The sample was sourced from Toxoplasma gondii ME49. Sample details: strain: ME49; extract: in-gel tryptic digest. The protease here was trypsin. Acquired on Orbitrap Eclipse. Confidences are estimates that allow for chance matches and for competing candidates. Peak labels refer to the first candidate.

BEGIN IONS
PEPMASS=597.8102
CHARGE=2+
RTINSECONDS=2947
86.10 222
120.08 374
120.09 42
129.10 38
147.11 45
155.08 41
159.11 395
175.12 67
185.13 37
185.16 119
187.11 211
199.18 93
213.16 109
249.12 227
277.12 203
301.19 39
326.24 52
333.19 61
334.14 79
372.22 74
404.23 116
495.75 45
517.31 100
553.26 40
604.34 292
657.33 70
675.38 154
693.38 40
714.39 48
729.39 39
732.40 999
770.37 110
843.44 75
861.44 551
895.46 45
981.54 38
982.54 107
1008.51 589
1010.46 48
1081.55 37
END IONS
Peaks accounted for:
175.12,y1
333.19,y3
404.23,y4
517.31,y5
604.34,y6
675.38,y7
732.40,y8
861.44,y9
1008.51,y10
187.11,b2
714.39,y8-H2O
843.44,y9-H2O
495.75,y10-H2O++
159.11,a2
185.13,internal LA
249.12,internal FE-CO
277.12,internal FE
334.14,internal FEG
86.10,imm L/I
120.08,imm F
Suggested sequence: SVFEGASLAASR (very strong, 99%)
Modified residues: none
Precursor mass error: +1.5 ppm
Share of listed intensity explained: 80%
From protein: CCR4-Not complex component, Not1 protein (TGME49_291140, S8F3L0)
Precursor neutral mass: 1193.606 Da
Stretches of unproven order: S1-V2, A10-S11